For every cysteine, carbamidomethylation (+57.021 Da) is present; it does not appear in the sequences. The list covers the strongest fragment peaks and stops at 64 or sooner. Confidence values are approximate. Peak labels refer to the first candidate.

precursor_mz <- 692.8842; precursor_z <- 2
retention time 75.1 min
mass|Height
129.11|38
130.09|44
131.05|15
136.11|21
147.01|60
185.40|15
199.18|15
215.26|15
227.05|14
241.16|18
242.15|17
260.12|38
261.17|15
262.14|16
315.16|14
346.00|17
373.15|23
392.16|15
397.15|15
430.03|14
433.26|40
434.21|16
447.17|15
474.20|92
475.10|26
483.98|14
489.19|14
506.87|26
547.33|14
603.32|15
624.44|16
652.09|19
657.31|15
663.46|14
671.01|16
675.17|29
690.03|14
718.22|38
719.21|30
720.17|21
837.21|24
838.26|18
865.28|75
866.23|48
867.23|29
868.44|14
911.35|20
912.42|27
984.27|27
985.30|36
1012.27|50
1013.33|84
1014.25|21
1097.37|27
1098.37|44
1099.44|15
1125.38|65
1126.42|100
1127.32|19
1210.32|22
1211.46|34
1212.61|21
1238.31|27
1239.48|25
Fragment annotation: 129.11 is y1-H2O, 147.01 is y1, 241.16 is b2-NH3, 260.12 is y2, 373.15 is y3, 433.26 is b7^2+, 474.20 is b4, 475.10 is b4 13C, 506.87 is b8^2+, 718.22 is b6, 865.28 is b7, 866.23 is b7 13C, 911.35 is y7, 1012.27 is b8, 1125.38 is b9
Putative peptide: TRTDPFFFLIK
How sure: 99%
Runners-up: none
PTMs: none
Elemental formula: C68H101N15O16
Precursor error: -0.9 ppm
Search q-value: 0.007
Protein: Tryptophan-rich protein (PBANKA_0623300, A0A509AJW4)
Precursor neutral mass: 1383.754 Da
Order not fixed by the main ion series: T1-D4, P5-F6

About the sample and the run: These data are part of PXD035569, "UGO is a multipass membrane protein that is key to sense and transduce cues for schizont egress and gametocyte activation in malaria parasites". Sampled organism(s): Plasmodium berghei ANKA. The study examines how the guanylyl cyclase GCα is regulated in Plasmodium berghei, identifying membrane cofactors UGO and SLF needed for schizont egress and gametocyte stimulation. Co-immunoprecipitations from purified gametocytes were analysed by mass spectrometry to find GCα interaction partners. Experimental condition: strain: ANKA; material: purified gametocytes; extract: co-immunoprecipitation, on-bead trypsin digest. Digestion of the proteins employed trypsin. Instrument: Orbitrap Fusion Lumos. Fragment tolerance: 0.5 m/z.